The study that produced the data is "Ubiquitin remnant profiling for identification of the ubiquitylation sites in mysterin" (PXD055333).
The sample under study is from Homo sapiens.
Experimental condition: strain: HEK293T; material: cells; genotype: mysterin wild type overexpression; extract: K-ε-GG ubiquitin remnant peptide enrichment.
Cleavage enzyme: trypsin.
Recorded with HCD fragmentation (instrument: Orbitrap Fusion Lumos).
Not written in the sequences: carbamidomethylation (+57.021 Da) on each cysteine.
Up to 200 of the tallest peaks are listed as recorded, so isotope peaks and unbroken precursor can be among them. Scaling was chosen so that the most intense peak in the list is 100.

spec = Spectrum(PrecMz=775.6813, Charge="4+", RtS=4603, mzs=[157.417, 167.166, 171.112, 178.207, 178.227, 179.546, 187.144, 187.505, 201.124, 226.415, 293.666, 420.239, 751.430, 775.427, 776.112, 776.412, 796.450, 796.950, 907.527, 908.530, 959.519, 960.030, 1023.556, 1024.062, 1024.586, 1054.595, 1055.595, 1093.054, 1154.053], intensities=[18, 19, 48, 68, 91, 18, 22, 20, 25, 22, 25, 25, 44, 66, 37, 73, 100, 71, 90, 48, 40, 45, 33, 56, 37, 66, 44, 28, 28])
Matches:
  TPPPTK[GG]TPPPRPPLPTQQFGVSLQYLK (confidence 60%)
Precursor neutral mass: 3098.696 Da
Assigned peaks: 171.112 a2, 201.124 int(SL), 751.430 y6, 796.450 b14^2, 796.950 b14^2 iso1, 907.527 y8, 908.530 y8 iso1, 959.519 b17^2, 1023.556 b18^2, 1024.062 b18^2 iso1, 1054.595 y9, 1055.595 y9 iso1